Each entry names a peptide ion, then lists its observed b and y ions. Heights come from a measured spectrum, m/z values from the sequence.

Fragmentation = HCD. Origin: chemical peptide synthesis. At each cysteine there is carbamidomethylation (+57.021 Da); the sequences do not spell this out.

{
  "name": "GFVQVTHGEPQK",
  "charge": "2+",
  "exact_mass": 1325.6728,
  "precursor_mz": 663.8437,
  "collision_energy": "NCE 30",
  "peak_list": {"147.113": [39, "y1"],"205.097": [54, "b2"],"275.171": [8, "y2"],"304.166": [34, "b3"],"372.224": [100, "y3"],"432.224": [24, "b4"],"501.267": [10, "y4"],"512.265": [29, "y9²⁺"],"531.293": [11, "b5"],"558.288": [43, "y5"],"561.799": [80, "y10²⁺"],"695.347": [36, "y6"],"796.395": [80, "y7"],"826.421": [14, "b8"],"895.463": [62, "y8"],"955.463": [73, "b9"],"1023.522": [37, "y9"],"1122.590": [19, "y10"],"1180.575": [19, "b11"]}
}

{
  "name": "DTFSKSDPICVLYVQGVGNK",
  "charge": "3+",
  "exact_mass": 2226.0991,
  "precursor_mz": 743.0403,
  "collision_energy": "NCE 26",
  "peak_list": {"147.113": [13, "y1"],"217.082": [10, "b2"],"261.156": [8, "y2"],"318.177": [23, "y3"],"417.246": [5, "y4"],"432.732": [9, "y8²⁺"],"439.698": [13, "b8²⁺"],"474.267": [35, "y5"],"489.274": [5, "y9²⁺"],"496.240": [5, "b9²⁺"],"576.255": [41, "b10²⁺"],"579.277": [5, "b5"],"602.326": [31, "y6"],"618.824": [9, "y11²⁺"],"625.790": [40, "b11²⁺"],"682.332": [27, "b12²⁺"],"701.394": [51, "y7"],"763.863": [15, "b13²⁺"],"781.336": [21, "b7"],"864.457": [100, "y8"],"878.389": [18, "b8"],"905.938": [9, "b16²⁺"],"932.485": [9, "y17²⁺"],"977.541": [50, "y9"],"991.473": [39, "b9"],"1006.019": [12, "y18²⁺"],"1076.610": [22, "y10"],"1151.504": [17, "b10"],"1236.641": [17, "y11"],"1250.572": [25, "b11"],"1363.656": [8, "b12"]}
}

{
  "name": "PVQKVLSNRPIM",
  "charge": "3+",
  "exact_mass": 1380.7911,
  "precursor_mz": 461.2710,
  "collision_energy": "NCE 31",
  "peak_list": {"150.058": [32, "y1"],"197.128": [41, "b2"],"227.145": [1, "b4²⁺"],"263.142": [4, "y2"],"276.679": [14, "b5²⁺"],"325.187": [20, "b3"],"333.221": [9, "b6²⁺"],"360.195": [9, "y3"],"415.731": [5, "y7²⁺"],"453.282": [18, "b4"],"511.809": [9, "b9²⁺"],"516.296": [9, "y4"],"529.313": [24, "y9²⁺"],"552.350": [14, "b5"],"560.335": [7, "b10²⁺"],"593.342": [28, "y10²⁺"],"616.877": [13, "b11²⁺"],"630.339": [38, "y5"],"642.876": [41, "y11²⁺"],"665.434": [2, "b6"],"717.371": [100, "y6"],"830.455": [67, "y7"],"929.524": [31, "y8"],"1057.619": [10, "y9"]}
}

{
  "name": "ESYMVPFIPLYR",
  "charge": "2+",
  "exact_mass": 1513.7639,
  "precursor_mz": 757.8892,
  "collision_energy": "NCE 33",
  "peak_list": {"175.119": [3, "y1"],"217.082": [2, "b2"],"338.182": [1, "y2"],"380.145": [22, "b3"],"453.266": [3, "y7²⁺"],"502.800": [1, "y8²⁺"],"511.186": [6, "b4"],"548.319": [10, "y4"],"610.254": [1, "b5"],"661.403": [2, "y5"],"808.472": [2, "y6"],"905.524": [100, "y7"],"1004.593": [10, "y8"],"1135.633": [4, "y9"],"1298.697": [1, "y10"]}
}

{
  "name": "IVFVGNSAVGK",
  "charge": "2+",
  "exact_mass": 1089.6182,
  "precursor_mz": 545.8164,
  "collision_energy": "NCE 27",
  "peak_list": {"147.113": [1, "y1"],"204.134": [5, "y2"],"213.160": [47, "b2"],"303.203": [3, "y3"],"360.228": [17, "b3"],"366.206": [1, "y8²⁺"],"374.240": [2, "y4"],"439.740": [13, "y9²⁺"],"459.297": [2, "b4"],"461.272": [2, "y5"],"489.274": [1, "y10²⁺"],"575.315": [3, "y6"],"632.336": [54, "y7"],"731.405": [28, "y8"],"788.430": [1, "b8"],"878.473": [100, "y9"],"887.499": [1, "b9"],"977.541": [7, "y10"]}
}

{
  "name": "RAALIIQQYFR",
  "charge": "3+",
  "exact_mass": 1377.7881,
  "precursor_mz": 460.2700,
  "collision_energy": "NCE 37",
  "peak_list": {"175.119": [26, "y1"],"228.146": [2, "b2"],"243.129": [1, "y3²⁺"],"299.183": [12, "b3"],"322.187": [16, "y2"],"412.267": [82, "b4"],"485.251": [25, "y3"],"525.351": [100, "b5"],"613.309": [34, "y4"],"638.435": [16, "b6"],"741.368": [35, "y5"],"766.493": [4, "b7"],"854.452": [10, "y6"],"894.552": [1, "b8"]}
}

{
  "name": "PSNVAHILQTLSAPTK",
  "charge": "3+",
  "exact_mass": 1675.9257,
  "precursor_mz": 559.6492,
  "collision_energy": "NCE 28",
  "peak_list": {"147.113": [22, "y1"],"185.092": [32, "b2"],"299.135": [12, "b3"],"303.653": [74, "b6²⁺"],"345.213": [41, "y3"],"360.195": [74, "b7²⁺"],"416.250": [15, "y4"],"416.737": [40, "b8²⁺"],"469.241": [10, "b5"],"479.782": [6, "y9²⁺"],"480.767": [49, "b9²⁺"],"503.282": [45, "y5"],"531.291": [47, "b10²⁺"],"587.833": [9, "b11²⁺"],"604.854": [22, "y11²⁺"],"606.299": [58, "b6"],"616.366": [29, "y6"],"631.349": [7, "b12²⁺"],"640.372": [33, "y12²⁺"],"689.906": [10, "y13²⁺"],"717.414": [70, "y7"],"719.383": [21, "b7"],"746.928": [59, "y14²⁺"],"790.444": [100, "y15²⁺"],"845.473": [58, "y8"],"958.557": [46, "y9"],"960.526": [13, "b9"]}
}

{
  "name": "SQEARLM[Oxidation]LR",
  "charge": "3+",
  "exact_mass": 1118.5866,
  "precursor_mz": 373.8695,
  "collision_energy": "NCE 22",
  "peak_list": {"175.119": [3, "y1"],"216.098": [16, "b2"],"274.665": [1, "y4²⁺"],"288.203": [1, "y2"],"345.140": [2, "b3"],"352.715": [3, "y5²⁺"],"388.234": [20, "y6²⁺"],"435.238": [2, "y3"],"452.755": [100, "y7²⁺"],"516.785": [10, "y8²⁺"],"548.323": [1, "y4"]}
}